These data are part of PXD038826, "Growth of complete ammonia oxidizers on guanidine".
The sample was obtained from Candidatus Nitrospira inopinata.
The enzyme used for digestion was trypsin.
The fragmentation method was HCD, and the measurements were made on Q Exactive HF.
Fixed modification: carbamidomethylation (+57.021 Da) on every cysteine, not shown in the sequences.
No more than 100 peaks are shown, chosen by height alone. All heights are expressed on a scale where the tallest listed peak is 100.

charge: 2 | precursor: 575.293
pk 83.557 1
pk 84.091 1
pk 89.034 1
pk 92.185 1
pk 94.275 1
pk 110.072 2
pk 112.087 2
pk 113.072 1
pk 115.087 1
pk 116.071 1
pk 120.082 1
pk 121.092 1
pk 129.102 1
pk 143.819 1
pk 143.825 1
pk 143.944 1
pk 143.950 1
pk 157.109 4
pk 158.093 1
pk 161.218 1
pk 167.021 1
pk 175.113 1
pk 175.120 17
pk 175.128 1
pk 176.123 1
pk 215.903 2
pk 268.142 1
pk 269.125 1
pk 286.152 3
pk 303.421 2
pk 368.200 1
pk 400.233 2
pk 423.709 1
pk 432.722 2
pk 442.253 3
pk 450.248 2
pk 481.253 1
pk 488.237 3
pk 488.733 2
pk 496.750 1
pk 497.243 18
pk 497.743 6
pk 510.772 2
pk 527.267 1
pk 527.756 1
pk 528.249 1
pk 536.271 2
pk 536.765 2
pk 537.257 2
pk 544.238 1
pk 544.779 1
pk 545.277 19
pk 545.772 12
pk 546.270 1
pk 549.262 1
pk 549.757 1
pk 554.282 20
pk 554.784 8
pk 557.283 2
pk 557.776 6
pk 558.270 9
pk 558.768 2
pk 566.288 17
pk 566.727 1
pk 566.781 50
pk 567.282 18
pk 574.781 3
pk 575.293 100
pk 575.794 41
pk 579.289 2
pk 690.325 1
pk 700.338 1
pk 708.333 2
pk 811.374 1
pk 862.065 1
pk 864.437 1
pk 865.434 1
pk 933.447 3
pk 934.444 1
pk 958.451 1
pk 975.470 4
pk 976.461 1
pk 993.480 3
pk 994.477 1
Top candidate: REREEQFR (confidence 99%)
Elemental formula: C47H76N18O16
Intensity explained: 70%
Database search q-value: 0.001
Protein: Putative Outer membrane chaperone Skp (NITINOP_3136, A0A0S4KUM4)
Protein's organism: Candidatus Nitrospira
Observed mass: 1148.571 Da
Order not fixed by the main ion series: Q6-F7
Annotation: 112.09 is imm. R-NH3, 120.08 is imm. F, 157.11 is y1-H2O, 158.09 is y1-NH3, 175.12 is y1, 176.12 is y1 M+1, 268.14 is b2-H2O, 269.13 is b2-NH3, 286.15 is b2, 432.72 is y6²⁺, 442.25 is b3, 450.25 is y3, 488.24 is b7²⁺, 497.24 is y7²⁺, 497.74 is y7²⁺ M+1, 544.24 is int EREE, 566.29 is parent-H2O²⁺, 566.78 is parent-NH3²⁺, 567.28 is parent-NH3²⁺ M+1, 575.29 is parent²⁺, 575.79 is parent²⁺ M+1, 579.29 is y4, 690.33 is y5-H2O, 700.34 is b5, 708.33 is y5, 811.37 is b6-NH3, 864.44 is y6, 865.43 is y6 M+1, 975.47 is b7, 993.48 is y7, 994.48 is y7 M+1